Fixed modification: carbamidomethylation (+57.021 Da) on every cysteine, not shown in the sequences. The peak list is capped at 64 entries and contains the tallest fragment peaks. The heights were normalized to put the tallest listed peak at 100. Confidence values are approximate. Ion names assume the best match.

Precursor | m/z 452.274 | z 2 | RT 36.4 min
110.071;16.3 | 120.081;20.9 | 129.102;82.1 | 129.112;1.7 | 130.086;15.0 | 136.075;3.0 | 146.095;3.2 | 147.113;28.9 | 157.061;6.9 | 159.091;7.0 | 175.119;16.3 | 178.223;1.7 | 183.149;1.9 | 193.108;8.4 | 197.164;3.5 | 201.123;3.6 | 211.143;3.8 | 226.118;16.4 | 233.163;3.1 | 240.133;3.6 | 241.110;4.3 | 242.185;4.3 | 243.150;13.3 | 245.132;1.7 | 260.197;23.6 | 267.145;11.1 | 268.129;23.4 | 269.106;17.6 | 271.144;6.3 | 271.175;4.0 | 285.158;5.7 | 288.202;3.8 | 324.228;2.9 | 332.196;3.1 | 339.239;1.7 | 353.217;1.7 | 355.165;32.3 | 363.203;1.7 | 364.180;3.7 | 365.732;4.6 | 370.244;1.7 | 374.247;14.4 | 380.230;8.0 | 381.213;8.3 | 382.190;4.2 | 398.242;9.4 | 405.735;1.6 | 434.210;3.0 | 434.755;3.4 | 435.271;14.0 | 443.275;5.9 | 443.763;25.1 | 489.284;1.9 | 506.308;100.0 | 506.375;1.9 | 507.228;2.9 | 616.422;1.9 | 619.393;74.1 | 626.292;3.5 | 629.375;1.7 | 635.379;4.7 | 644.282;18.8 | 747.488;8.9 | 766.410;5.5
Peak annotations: imm. F (120.081), imm. R (129.112), b1 (157.061), y1 (175.119), int. KI (242.185), b2-18 (267.145), b2-17 (268.129), y2-17 (271.175), b2 (285.158), y2 (288.202), int. IAF (332.196), y6-17^2 (365.732), a3 (370.244), y6^2 (374.247), b3-18 (380.230), b3-17 (381.213), b3 (398.242), y3 (435.271), p-17^2 (443.763), y4-17 (489.284), y4 (506.308), y5 (619.393), y6 (747.488)
Call: (+42.01)-NKIAFLR
Conf.: 0.45
Next best: (+42.01)-NKIAFIR, probability 0.45
Leucine and isoleucine cannot be told apart here.

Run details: The sample: run type: standard; material: synthetic tryptic peptide pool. The mass spectrometer used was Orbitrap Fusion ETD, with HCD as the fragmentation method. Material: synthetic peptides.